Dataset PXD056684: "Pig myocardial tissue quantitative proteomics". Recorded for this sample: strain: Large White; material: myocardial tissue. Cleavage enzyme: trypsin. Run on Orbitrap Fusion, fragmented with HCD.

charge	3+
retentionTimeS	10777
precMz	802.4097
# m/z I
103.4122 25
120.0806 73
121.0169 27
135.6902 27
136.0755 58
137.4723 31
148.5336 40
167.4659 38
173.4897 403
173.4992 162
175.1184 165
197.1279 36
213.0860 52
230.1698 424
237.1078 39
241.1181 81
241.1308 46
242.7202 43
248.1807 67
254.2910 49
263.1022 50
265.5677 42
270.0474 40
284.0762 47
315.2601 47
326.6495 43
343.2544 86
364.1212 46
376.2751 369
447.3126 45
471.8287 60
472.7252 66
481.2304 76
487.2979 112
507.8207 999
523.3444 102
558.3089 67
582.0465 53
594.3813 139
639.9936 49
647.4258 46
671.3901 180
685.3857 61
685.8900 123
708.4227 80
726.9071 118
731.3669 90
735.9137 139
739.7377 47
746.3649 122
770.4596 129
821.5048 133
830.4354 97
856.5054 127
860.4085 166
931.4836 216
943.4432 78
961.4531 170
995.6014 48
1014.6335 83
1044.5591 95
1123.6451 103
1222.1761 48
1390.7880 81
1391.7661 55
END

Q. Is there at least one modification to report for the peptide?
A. Yes. On the peptide: a TMT 6/10/11-plex tag on the N-terminus.

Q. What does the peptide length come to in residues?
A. Residues: 19.

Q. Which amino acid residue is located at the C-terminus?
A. Arginine [R].

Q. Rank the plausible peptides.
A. (+229.16)-WNTDNTLGTEITVEDQLAR
How sure: almost certain, 99%
Other candidates: -

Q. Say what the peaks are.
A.
- y(1), 175.1184
- whole tag, 230.1698
- y(4), 487.2979
- y(6), 731.3669
- b(4), 746.3649
- y(7), 830.4354
- b(5), 860.4085
- y(8), 931.4836
- b(6)-H2O, 943.4432
- b(6), 961.4531
- y(9), 1044.5591

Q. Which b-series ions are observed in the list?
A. b4, b5 and b6.

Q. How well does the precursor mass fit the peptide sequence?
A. Error in ppm: 0.0 (calculated m/z 802.4097).

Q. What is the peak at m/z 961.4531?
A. The m/z 961.4531 peak is b(6), meaning the first 6 residues (WNTDNT), charge 1+.